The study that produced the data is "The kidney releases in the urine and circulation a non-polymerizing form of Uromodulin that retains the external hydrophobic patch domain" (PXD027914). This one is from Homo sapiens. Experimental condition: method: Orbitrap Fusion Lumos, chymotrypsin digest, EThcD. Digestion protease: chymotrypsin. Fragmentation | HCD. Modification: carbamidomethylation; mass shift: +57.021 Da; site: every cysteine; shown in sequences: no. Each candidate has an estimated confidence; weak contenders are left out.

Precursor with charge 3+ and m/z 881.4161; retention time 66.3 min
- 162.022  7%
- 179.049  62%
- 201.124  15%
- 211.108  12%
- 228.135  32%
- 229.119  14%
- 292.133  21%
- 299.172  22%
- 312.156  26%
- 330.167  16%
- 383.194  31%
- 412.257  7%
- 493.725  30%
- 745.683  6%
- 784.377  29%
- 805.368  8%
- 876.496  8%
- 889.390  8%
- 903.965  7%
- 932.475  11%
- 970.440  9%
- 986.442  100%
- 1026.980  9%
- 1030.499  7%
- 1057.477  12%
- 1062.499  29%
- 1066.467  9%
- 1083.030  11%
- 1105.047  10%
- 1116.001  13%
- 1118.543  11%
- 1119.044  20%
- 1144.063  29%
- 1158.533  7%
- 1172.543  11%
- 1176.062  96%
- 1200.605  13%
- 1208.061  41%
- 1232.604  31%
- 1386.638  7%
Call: VQALVEHVKEECDRLGPGM[Oxidation]ADIC [75%]; alternatively VQALVEHVKEECDRLGP[Oxidation]GMADIC [25%]
Neutral mass: 2641.226 Da
Annotation (first sequence):
179.05: y1
292.13: y2
1066.47: y18²⁺
1116.00: y19²⁺
1172.54: y20²⁺
1208.06: y21²⁺
228.14: b2
299.17: b3
412.26: b4
876.50: b8
903.97: b15²⁺
932.48: b16²⁺
1083.03: b19²⁺
1118.54: b20²⁺
1176.06: b21²⁺
1232.60: b22²⁺
211.11: b2-NH3
201.12: VE-CO internal
229.12: VE internal
1119.04: b20²⁺ M+1